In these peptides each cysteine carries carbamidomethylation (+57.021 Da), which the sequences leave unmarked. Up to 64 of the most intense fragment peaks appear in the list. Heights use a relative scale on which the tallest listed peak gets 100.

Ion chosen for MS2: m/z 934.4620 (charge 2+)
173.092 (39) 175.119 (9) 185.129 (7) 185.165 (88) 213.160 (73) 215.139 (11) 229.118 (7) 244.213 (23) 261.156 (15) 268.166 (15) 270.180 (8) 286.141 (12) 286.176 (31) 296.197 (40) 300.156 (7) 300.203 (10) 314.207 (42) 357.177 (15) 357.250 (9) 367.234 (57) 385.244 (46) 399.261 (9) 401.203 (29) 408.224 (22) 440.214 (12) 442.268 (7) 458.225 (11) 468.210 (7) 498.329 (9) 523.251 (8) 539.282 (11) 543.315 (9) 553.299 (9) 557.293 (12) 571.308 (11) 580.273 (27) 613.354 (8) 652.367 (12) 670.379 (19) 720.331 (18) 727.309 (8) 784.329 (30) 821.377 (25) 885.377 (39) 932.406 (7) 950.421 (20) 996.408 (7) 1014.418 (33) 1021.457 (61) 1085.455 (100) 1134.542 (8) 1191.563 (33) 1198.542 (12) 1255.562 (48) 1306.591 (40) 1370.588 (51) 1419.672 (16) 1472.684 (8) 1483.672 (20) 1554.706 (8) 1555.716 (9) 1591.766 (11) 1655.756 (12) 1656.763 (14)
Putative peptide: VITALDGIAETGM[+15.9949]GDFNK
Chance of being right: 0.99
PTMs: oxidation on M13
Calculated mass: 1866.9033 Da
Precursor error: +3.3 ppm
Matched intensity: 89%
Cleavages seen: 15 of 17
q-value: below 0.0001
Organism: Entamoeba histolytica
Neutral mass: 1866.909 Da
Stretches of unproven order: V1-I2, N17-K18
Explained peaks: y2 (261.156), y3 (408.224), y4 (523.251), y5 (580.273), y6 (727.309), y7 (784.329), y8 (885.377), y9 (1014.418), y10 (1085.455), y11 (1198.542), y12 (1255.562), y13 (1370.588), y14 (1483.672), y15 (1554.706), y16 (1655.756), b2 (213.160), b3 (314.207), b4 (385.244), b5 (498.329), b6 (613.354), b7 (670.379), y7-64 (720.331), y8-64 (821.377), y9-64 (950.421), y9-18 (996.408), y10-64 (1021.457), y11-64 (1134.542), y12-64 (1191.563), y13-64 (1306.591), y14-64 (1419.672), y16-64 (1591.766), b3-18 (296.197), b4-18 (367.234), b7-18 (652.367), a2 (185.165), a4 (357.250), int. TA (173.092), int. AL (185.129), int. IT (215.139), int. LD (229.118), int. ITA-18 (268.166), int. LDG (286.141), int. ITA (286.176), int. ALD (300.156), int. ALDG (357.177), int. ITAL (399.261), int. TALD (401.203), y15 isotope (1555.716), y16 isotope (1656.763)

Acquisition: The sample was obtained from Entamoeba histolytica HM-1:IMSS. Digestion protease: trypsin. Recorded on Orbitrap Fusion Lumos.